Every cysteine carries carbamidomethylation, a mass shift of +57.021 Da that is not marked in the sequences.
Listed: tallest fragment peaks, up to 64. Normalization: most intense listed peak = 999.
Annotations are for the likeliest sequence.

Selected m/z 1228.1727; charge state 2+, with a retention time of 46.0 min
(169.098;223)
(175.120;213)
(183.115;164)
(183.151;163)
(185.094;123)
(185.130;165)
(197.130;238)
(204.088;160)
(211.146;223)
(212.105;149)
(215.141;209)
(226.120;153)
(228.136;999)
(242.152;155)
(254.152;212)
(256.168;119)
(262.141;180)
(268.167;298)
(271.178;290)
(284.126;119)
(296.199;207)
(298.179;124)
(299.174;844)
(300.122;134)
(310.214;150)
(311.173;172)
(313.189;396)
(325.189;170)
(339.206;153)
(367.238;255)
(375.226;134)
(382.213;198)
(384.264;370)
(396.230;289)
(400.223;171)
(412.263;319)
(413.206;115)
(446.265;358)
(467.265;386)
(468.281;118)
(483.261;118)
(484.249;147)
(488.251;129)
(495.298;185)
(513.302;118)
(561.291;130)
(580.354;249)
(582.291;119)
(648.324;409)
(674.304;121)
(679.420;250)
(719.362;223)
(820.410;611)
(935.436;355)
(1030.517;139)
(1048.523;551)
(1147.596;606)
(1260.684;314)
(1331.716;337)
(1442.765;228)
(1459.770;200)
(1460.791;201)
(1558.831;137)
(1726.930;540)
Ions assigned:
ion	m/z
y2	262.141
y3	375.226
y4	446.265
y5	561.291
y6	648.324
y7	719.362
y8	820.410
y9	935.436
y10	1048.523
y11	1147.596
y12	1260.684
y13	1331.716
y14	1459.770
y15	1558.831
y17	1726.930
b3	228.136
b4	299.174
b5	412.263
b6	513.302
y10-H2O	1030.517
y14-NH3	1442.765
b6-H2O	495.298
a4	271.178
a5	384.264
int. PA	169.098
int. AL	185.130
int. LT-H2O	197.130
int. LT	215.141
int. VAA	242.152
int. AAL	256.168
int. PAV	268.167
int. DPA	284.126
int. QAI	313.189
int. PAVQ	396.230
int. PAVQA	467.265
Candidates, best first: {"GVAALTTDPAVQAIVLDTASDALDK": 0.99}
Mods: none | Monoisotopic mass: 2454.2853 Da | Error: +18.5 ppm | Explained intensity: 70% | Backbone bonds with an ion: 19 of 24 | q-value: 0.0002 | Residues whose order the peaks leave open: G1-A3, T7-D8, P9-A10, D24-K25

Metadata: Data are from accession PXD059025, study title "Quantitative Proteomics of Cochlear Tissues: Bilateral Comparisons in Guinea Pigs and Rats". The study covers Rattus norvegicus and Cavia porcellus. The sample: run type: fraction series; material: cochlea (whole tissue); health: healthy; extract: SDS-PAGE in-gel trypsin digest; fraction: gel slice 2. Enzymatic digestion was performed using trypsin. Setup: Q Exactive, HCD.